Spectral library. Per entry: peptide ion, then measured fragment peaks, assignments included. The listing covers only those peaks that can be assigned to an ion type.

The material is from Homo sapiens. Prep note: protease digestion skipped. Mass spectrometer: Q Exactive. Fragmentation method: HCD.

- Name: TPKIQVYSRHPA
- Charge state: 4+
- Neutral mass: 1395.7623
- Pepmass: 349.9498
#m/z	INTENSITY	ion
171.1140	4	a2+
187.1090	100	y2+
199.1094	4	b2+
211.6435	4	b4-H2O++
226.1566	18	PK internal
242.1517	12	IQ internal
324.1689	4	y3+
324.6879	15	y11++++
324.9385	9	y11++++ 13C
339.2417	8	PKI internal
341.2209	3	IQV internal
365.6878	12	y6++
400.2307	8	y10+++
407.2062	4	YSR internal
415.2208	6	y7++
432.5818	63	y11+++
470.2463	7	y8-H2O++
470.7389	18	y8-NH3++
479.2512	14	y8++
535.7944	36	y9++
544.2639	5	YSRH internal
566.3694	3	PKIQV internal
567.3037	21	y5+
591.3294	5	y10-NH3++
599.8417	43	y10++
730.3677	29	y6+
829.4379	19	y7+
940.4753	6	y8-NH3+
957.4949	9	y8+
Assignment confidence: 99%

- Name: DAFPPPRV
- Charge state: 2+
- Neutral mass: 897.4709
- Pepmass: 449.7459
#m/z	INTENSITY	ion
118.0871	2	y1+
120.0816	100	imm F
159.0776	14	a2+
187.0726	16	b2+
195.1142	2	PP internal
217.1349	5	FP-CO internal
234.6518	7	y4++
245.1301	4	FP internal
283.1784	56	y5++
334.1421	3	b3+
348.1973	2	y6-NH3++
351.2151	1	PPR internal
356.7138	2	y6++
371.2426	6	y3+
468.2962	35	y4+
548.3232	3	y5-NH3+
565.3495	91	y5+
712.4201	4	y6+
Assignment confidence: 95%

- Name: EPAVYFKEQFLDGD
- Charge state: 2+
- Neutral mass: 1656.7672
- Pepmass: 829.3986
#m/z	INTENSITY	ion
169.0984	13	PA internal
171.1143	8	AV internal
173.0568	27	y2-H2O+
191.0675	34	y2+
199.1090	32	a2+
209.0934	17	b2-H2O+
227.1040	10	b2+
229.1198	18	LD internal
233.1664	10	FL-CO internal
261.1616	8	FL internal
268.1677	10	PAV internal
276.1724	6	FK internal
280.1308	9	b3-H2O+
286.1415	19	LDG internal
288.0844	22	y3-H2O+
298.1415	21	b3+
306.0952	28	y3+
369.2159	8	a4+
376.1888	11	FLD internal
379.2000	100	b4-H2O+
397.2108	18	b4+
401.1693	9	y4-H2O+
405.1799	8	EQF internal
419.1802	13	y4+
533.2749	19	FKEQ internal
542.2639	49	b5-H2O+
566.2489	9	y5+
689.3335	13	b6-H2O+
946.4738	19	b8-H2O+
951.4479	31	y8+
1074.5328	57	b9-H2O+
1080.5046	9	y9-H2O+
1098.5161	49	y9+
1221.6013	22	b10-H2O+
1239.6141	8	b10+
1243.5767	9	y10-H2O+
1261.5817	77	y10+
1360.6519	13	y11+
1431.6923	11	y12+
1449.7196	7	b12-H2O+
Assignment confidence: 99%

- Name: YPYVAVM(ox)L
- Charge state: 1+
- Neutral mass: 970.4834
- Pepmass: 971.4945
#m/z	INTENSITY	ion
136.0766	47	imm Y
171.1140	6	VA internal
215.1405	8	y2-CH4SO+
233.1301	43	a2+
235.1457	5	YV-CO internal
247.1127	14	VM(ox) internal
261.1252	82	b2+
263.1409	9	YV internal
270.1828	9	VAV internal
279.1393	53	y2+
314.2098	6	y3-CH4SO+
318.1503	25	AVM(ox) internal
334.1784	16	YVA internal
360.1942	82	PYV internal
378.2083	24	y3+
385.2473	5	y4-CH4SO+
417.2191	11	VAVM(ox) internal
424.1896	83	b3+
431.2318	96	y4-H2O+
433.2469	7	YVAV internal
449.2460	11	y4+
495.2643	54	a4+
523.2586	75	b4+
530.3010	59	PYVAV internal
548.3154	14	y5+
566.3011	47	a5+
594.2962	100	b5+
665.3705	56	a6+
677.3347	16	PYVAVM(ox) internal
693.3656	75	b6+
744.4350	7	y7-CH4SO+
776.4031	14	b7-CH4SO+
808.4331	14	y7+
812.4042	6	a7+
840.4014	20	b7+
907.4992	42	parent-CH4SO+
953.4858	5	parent-H2O+
Assignment confidence: 99%